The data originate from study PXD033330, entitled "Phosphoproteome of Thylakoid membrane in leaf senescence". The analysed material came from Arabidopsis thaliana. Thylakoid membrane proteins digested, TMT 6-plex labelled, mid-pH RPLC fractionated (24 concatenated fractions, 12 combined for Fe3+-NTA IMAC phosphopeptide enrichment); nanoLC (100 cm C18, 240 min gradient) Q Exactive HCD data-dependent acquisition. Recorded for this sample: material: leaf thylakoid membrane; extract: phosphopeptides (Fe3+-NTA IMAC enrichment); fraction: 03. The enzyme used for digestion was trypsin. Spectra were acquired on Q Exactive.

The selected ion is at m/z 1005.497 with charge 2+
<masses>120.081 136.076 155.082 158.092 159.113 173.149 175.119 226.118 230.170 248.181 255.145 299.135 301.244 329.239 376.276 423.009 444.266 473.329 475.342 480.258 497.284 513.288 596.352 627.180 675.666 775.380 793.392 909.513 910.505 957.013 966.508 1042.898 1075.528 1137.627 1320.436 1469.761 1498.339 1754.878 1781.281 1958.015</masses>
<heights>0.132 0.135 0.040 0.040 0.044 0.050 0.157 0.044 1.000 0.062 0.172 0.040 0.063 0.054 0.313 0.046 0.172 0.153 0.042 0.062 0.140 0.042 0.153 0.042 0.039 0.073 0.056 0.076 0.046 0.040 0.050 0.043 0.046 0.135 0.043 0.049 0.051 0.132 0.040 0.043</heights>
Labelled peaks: y1 +R = 175.119; y5 = 497.284; y6 +V = 596.352; y9 +ALE = 909.513; y11 +VE = 1137.627; b1 +[TMT6plex]-V = 329.239; b2 +D = 444.266; y1-NH3 = 158.092; y2-NH3 = 255.145; y5-NH3 = 480.258; b3-H3PO4 = 513.288; b5-H3PO4 = 775.380; a1 = 301.244; int PGA = 226.118; imm F = 120.081; whole tag = 230.170
Candidate: [TMT6plex]-VDS[Phospho]FDVEALEVPGAPR (almost certain)
Modifications: a TMT 6/10/11-plex tag on the N-terminus and phosphorylation on S3; Theoretical neutral mass: 2008.9710 Da; Intensity explained: 60%; Bonds covered: 7 of 15; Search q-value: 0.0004